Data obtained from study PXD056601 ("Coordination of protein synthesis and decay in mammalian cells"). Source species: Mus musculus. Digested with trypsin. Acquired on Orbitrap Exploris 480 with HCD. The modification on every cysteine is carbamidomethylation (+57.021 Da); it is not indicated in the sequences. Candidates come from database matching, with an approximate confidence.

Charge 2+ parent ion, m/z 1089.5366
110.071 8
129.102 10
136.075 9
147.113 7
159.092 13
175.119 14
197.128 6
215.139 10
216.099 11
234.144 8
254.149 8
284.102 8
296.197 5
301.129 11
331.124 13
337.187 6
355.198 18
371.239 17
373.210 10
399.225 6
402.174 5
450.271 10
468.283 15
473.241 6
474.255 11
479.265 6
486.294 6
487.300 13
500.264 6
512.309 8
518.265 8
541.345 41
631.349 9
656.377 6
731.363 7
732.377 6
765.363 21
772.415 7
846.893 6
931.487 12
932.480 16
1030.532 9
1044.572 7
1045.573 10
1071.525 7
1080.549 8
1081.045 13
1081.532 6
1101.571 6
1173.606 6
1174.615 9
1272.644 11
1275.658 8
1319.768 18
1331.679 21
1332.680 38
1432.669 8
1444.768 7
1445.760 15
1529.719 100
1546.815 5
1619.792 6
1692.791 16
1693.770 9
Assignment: GTLTLYPCGNACTIDGLPVR
Match confidence: very high, 99%
Modifications: only the fixed ones
Matched intensity: 46%
Backbone bonds with an ion: 11 of 19
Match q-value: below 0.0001
Protein: Pleckstrin homology-like domain family B member 1 (Phldb1, Q6PDH0)
Position in protein: 92-111
Taxon: Mus musculus
Precursor neutral mass: 2177.059 Da
Assignments: 175.12: y1 | 371.24: y3 | 541.35: y5 | 656.38: y6 | 1030.53: y9 | 1101.57: y10 | 1272.64: y12 | 1432.67: y13 | 1529.72: y14 | 765.36: y14++ | 1692.79: y15 | 846.89: y15++ | 373.21: b4 | 486.29: b5 | 254.15: b3-H2O | 355.20: b4-H2O | 468.28: b5-H2O | 631.35: b6-H2O | 197.13: internal-PV | 215.14: internal-TL | 399.23: internal-IDGL | 136.08: Imm-Y